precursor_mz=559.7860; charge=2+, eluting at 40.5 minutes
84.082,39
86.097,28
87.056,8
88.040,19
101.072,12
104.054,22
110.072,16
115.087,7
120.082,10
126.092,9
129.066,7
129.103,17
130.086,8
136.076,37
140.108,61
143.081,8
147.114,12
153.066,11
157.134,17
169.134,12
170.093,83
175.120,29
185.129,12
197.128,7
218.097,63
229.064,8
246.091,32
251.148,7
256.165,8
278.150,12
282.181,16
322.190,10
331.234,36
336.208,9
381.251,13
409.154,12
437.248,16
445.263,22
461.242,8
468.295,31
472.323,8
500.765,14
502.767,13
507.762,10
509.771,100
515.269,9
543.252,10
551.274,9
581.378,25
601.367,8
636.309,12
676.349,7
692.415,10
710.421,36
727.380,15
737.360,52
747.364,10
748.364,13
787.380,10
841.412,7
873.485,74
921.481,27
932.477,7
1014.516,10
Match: NMYELHK(prop)K
Match confidence: good, 90%
Modified residues: propionylation on K7; Calculated monoisotopic mass: 1117.5590 Da; Mass error: -1.4 ppm; Explained intensity: 43%; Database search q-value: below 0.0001; Taxon: Homo sapiens; Measured neutral mass: 1117.557 Da; Order taken from the database: none
Fragment annotation:
84.082,39 [Imm-K-NH3]
86.097,28 [Imm-L/I]
87.056,8 [a1]
88.040,19 [n/a]
101.072,12 [n/a]
104.054,22 [Imm-M]
110.072,16 [Imm-H]
115.087,7 [n/a]
120.082,10 [n/a]
126.092,9 [n/a]
129.066,7 [n/a]
129.103,17 [y1-H2O]
130.086,8 [y1-NH3]
136.076,37 [Imm-Y]
140.108,61 [n/a]
143.081,8 [n/a]
147.114,12 [y1]
153.066,11 [n/a]
157.134,17 [n/a]
169.134,12 [n/a]
170.093,83 [n/a]
175.120,29 [n/a]
185.129,12 [n/a]
197.128,7 [n/a]
218.097,63 [a2]
229.064,8 [b2-NH3]
246.091,32 [b2]
251.148,7 [n/a]
256.165,8 [n/a]
278.150,12 [n/a]
282.181,16 [n/a]
322.190,10 [n/a]
331.234,36 [y2]
336.208,9 [n/a]
381.251,13 [n/a]
409.154,12 [b3]
437.248,16 [y6++]
445.263,22 [n/a]
461.242,8 [n/a]
468.295,31 [y3]
472.323,8 [n/a]
500.765,14 [n/a]
502.767,13 [y7++]
507.762,10 [n/a]
509.771,100 [n/a]
515.269,9 [n/a]
543.252,10 [n/a]
551.274,9 [prec-NH3++]
581.378,25 [y4]
601.367,8 [n/a]
636.309,12 [n/a]
676.349,7 [n/a]
692.415,10 [y5-H2O]
710.421,36 [y5]
727.380,15 [n/a]
737.360,52 [n/a]
747.364,10 [n/a]
748.364,13 [n/a]
787.380,10 [n/a]
841.412,7 [n/a]
873.485,74 [y6]
921.481,27 [n/a]
932.477,7 [n/a]
1014.516,10 [n/a]

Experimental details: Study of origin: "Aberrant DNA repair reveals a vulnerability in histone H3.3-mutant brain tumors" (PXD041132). Taxonomy: Homo sapiens. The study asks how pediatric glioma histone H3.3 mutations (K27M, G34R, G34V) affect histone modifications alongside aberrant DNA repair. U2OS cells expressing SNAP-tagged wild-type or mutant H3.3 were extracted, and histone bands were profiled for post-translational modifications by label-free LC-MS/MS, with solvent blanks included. The sample: strain: U2OS; material: cells (histone gel bands from total extract). Digestion: trypsin. Spectra were acquired by HCD fragmentation; the instrument was Q Exactive HF.